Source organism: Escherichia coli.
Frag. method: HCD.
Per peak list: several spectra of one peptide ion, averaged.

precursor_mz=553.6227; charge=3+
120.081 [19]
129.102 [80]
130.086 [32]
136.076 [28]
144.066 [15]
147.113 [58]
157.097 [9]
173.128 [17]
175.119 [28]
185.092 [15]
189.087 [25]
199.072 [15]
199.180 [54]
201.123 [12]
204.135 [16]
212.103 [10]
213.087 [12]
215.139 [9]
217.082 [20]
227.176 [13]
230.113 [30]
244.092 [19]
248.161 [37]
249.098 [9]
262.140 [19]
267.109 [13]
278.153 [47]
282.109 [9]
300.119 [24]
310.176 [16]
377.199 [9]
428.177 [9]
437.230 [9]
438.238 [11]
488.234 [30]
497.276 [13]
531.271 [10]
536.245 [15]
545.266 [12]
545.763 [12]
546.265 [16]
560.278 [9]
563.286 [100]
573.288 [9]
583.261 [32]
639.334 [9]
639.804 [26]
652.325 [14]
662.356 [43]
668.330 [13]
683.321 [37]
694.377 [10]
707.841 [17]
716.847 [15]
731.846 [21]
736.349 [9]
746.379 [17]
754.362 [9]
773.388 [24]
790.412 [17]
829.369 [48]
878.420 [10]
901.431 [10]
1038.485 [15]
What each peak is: y1 at 147.113; y2 at 248.161; y3 at 377.199; y5 at 639.334; y6 at 754.362; y7 at 901.431; y8 at 1038.485; y10++ at 652.325; y11++ at 716.847; y12++ at 773.388; b2 at 227.176; y1-H2O at 129.102; y1-NH3 at 130.086; y6-H2O at 736.349; y11-H2O++ at 707.841; a2 at 199.180; immonium F at 120.081; immonium Y at 136.076
Proposed sequence: IIEHKHFDYVETK - 99%
PTMs: none; Molecular formula: C77H115N19O22; Calculated monoisotopic mass: 1657.8464 Da; Source protein: UDP-galactopyranose mutase (glf, P37747); Position in protein: 279-291; Organism: Escherichia coli; Stretches of unproven order: H4-K5, Y9-V10